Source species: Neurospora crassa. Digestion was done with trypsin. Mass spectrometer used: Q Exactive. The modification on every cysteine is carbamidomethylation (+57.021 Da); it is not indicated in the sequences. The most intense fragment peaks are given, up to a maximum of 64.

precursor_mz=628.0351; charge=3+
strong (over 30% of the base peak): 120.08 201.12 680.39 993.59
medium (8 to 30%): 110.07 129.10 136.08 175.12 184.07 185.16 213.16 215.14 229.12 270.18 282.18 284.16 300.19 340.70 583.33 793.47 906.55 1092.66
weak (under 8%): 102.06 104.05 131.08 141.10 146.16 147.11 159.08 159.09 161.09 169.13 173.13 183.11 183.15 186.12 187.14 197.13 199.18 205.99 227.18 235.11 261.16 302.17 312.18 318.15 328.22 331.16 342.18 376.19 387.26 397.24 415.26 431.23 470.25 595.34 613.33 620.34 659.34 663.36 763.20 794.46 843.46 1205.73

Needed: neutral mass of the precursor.
Result 1881.083 Da; calc: (m/z − 1.00728) × 3.

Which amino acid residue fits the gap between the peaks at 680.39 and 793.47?
The residue mass of leucine or isoleucine (L/I) is 113.08, which matches the gap of 113.08.

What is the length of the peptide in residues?
17 residues in total.

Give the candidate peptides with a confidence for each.
DLFSTLIVSLLPLSAHR
Confidence: firm, 99%
Lower-ranked matches: n/a

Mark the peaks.
110.07 (imm(H)), 120.08 (imm(F)), 131.08 (int. SA-CO), 159.08 (int. SA), 175.12 (y1), 185.16 (int. IV-CO), 187.14 (int. TL-CO), 197.13 (int. TL-H2O), 199.18 (int. LI-CO), 201.12 (a2), 213.16 (int. IV), 215.14 (int. TL), 227.18 (int. LI), 229.12 (b2), 235.11 (int. FS), 261.16 (int. LF), 282.18 (int. IVS-H2O), 284.16 (int. STL-H2O), 300.19 (int. IVS), 302.17 (int. STL), 312.18 (y2), 328.22 (int. TLI), 340.70 (y6^2), 376.19 (b3), 397.24 (y7^2), 415.26 (int. STLI), 470.25 (y4), 583.33 (y5), 659.34 (b6-H2O), 663.36 (y6-NH3), 680.39 (y6), 793.47 (y7), 906.55 (y8), 993.59 (y9), 1092.66 (y10), 1205.73 (y11)

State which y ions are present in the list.
y1, y2, y4, y5, y6, y7, y8, y9, y10 and y11.

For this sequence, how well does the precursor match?
The m/z calculates to 628.0314, so the error is +5.9 ppm.

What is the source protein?
Developmental regulator flbA (NCU08319, V5IQ27), residues 279 to 295.

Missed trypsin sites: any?
No missed sites.